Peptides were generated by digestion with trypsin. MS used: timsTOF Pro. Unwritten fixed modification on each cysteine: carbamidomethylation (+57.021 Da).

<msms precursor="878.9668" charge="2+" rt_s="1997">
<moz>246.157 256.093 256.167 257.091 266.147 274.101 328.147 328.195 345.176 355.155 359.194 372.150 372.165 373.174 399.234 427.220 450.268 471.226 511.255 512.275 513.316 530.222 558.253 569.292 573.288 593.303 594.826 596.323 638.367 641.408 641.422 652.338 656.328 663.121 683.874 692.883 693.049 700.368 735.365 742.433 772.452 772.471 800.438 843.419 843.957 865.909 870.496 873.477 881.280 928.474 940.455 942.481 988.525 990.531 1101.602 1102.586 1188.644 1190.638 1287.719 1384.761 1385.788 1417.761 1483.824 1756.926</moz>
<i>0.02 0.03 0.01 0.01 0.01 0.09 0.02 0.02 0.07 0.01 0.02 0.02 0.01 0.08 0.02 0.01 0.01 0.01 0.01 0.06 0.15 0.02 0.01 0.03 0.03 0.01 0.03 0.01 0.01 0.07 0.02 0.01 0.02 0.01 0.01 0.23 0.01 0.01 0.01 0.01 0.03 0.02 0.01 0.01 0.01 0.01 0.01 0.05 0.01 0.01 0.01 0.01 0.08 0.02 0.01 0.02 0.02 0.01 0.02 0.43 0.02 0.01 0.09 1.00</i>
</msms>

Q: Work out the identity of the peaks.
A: [(246.157, "y(2)"), (256.093, "b(3)-H2O"), (274.101, "b(3)"), (328.195, "y(3)-NH3"), (345.176, "a(4)"), (355.155, "b(4)-H2O"), (373.174, "b(4)"), (399.234, "y(4)-NH3"), (512.275, "PVSID internal"), (513.316, "y(5)"), (569.292, "b(6)"), (594.826, "y(11)^2"), (641.408, "y(6)"), (656.328, "b(7)"), (683.874, "y(13)-H2O^2"), (692.883, "y(13)^2"), (742.433, "y(14)^2"), (772.452, "y(7)"), (988.525, "y(9)"), (1101.602, "y(10)"), (1188.644, "y(11)"), (1287.719, "y(12)"), (1384.761, "y(13)"), (1483.824, "y(14)"), (1756.926, "parent")]

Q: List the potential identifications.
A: ASDVPVSIDTMKPAVAR
ID confidence: confident, 99%